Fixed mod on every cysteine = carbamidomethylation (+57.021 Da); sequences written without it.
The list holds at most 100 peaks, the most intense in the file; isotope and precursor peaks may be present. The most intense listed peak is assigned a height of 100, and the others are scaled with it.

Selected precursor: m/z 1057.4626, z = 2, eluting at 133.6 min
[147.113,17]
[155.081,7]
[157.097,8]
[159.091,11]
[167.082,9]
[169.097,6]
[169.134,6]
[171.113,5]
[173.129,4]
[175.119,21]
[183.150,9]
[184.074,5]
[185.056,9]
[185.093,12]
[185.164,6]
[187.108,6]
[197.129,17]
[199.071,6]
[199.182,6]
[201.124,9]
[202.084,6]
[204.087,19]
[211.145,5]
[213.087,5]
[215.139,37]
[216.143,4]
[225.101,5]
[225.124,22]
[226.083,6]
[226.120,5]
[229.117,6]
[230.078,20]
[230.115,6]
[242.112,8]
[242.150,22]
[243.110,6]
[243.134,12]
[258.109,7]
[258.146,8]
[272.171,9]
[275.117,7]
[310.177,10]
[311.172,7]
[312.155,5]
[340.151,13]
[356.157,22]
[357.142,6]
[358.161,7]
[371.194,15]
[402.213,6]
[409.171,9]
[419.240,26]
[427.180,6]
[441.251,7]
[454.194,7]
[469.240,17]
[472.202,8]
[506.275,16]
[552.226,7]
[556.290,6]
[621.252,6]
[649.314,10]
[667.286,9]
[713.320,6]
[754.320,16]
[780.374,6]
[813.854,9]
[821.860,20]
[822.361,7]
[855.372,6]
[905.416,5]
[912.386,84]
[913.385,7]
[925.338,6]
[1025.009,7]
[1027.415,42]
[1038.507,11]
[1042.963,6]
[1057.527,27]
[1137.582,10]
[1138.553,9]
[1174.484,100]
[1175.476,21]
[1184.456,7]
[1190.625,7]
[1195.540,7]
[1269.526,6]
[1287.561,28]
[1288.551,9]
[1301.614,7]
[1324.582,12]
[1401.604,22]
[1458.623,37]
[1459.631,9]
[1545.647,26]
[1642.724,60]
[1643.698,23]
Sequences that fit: unknown

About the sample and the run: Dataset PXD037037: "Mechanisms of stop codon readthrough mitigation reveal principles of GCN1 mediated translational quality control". Organisms in this study: Caenorhabditis elegans and Homo sapiens. Digestion protease: trypsin. Fragmentation was carried out by HCD, with Q Exactive HF as the instrument.